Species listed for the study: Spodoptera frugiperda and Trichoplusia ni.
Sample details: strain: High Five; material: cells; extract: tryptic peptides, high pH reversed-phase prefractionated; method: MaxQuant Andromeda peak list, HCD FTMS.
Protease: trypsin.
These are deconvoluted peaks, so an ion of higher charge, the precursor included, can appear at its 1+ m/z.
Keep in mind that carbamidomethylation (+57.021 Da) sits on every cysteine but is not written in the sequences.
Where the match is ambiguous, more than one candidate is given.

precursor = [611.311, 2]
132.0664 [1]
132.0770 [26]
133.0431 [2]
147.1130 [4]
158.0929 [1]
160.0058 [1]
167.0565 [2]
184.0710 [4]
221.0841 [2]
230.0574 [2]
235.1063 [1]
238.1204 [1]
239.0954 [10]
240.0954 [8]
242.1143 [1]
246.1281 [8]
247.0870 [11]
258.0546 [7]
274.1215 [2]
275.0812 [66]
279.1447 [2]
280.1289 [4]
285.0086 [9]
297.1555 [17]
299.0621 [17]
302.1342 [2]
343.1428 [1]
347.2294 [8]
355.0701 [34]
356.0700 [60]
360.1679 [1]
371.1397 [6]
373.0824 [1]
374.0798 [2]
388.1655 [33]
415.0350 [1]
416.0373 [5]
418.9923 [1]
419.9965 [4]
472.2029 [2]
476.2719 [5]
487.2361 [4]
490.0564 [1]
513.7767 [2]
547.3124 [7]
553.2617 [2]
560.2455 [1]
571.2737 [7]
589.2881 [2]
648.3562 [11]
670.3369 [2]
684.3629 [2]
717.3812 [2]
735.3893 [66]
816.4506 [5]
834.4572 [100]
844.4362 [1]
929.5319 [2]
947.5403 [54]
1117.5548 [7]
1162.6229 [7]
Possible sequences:
* NCIVSTAETVK	0.99
Mods: only the fixed ones
From protein: Protein MIX23 (LOC113500741, A0A7E5W9W2)
Position in protein: 66-76
Species: Trichoplusia ni
Neutral mass: 1220.607 Da
Residues the ladder does not order: N1-C2, T9-V10
Fragment assignments: 133.04 imm C(cam) | 147.11 y1 | 246.13 int CI-CO | 247.09 a2 | 258.05 b2-NH3 | 274.12 int CI | 275.08 b2 | 302.13 int TAE | 347.23 y3 | 360.17 a3 | 371.14 b3-NH3 | 388.17 b3 | 476.27 y4 | 487.24 b4 | 547.31 y5 | 648.36 y6 | 717.38 y7-H2O | 735.39 y7 | 816.45 y8-H2O | 834.46 y8 | 929.53 y9-H2O | 947.54 y9